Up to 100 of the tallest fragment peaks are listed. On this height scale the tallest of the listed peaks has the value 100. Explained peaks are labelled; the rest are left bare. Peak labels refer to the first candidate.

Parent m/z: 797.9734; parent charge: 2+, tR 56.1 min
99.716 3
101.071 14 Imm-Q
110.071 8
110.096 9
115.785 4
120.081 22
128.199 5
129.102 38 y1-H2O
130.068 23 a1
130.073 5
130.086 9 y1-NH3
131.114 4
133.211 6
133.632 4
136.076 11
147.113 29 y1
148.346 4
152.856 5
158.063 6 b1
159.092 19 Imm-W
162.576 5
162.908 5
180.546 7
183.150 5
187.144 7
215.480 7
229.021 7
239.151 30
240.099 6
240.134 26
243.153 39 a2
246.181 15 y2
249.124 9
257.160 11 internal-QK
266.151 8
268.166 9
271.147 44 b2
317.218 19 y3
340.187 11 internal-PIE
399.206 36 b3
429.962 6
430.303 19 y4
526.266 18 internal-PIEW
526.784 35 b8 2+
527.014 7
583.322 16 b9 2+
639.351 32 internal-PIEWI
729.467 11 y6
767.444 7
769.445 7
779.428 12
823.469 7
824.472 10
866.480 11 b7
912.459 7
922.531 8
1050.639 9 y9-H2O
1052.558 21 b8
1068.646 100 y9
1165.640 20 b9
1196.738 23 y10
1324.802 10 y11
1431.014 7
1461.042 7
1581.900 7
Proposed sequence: [+26.0157]-MLQKPIEWIIAVK, very likely
Precursor mass error: +0.4 ppm | Backbone bonds with an ion: 10 of 12 | Measured neutral mass: 1593.932 Da | Stretches of unproven order: P5-E7

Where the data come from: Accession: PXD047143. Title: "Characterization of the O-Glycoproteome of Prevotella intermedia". The origin of the sample is Prevotella intermedia ATCC 25611 = DSM 20706. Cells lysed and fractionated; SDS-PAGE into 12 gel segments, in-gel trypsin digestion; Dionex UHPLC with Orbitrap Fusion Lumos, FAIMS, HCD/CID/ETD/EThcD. Sample conditions: strain: ATCC 25611. Peptides were produced with trypsin as the protease. Instrument | Orbitrap Fusion Lumos.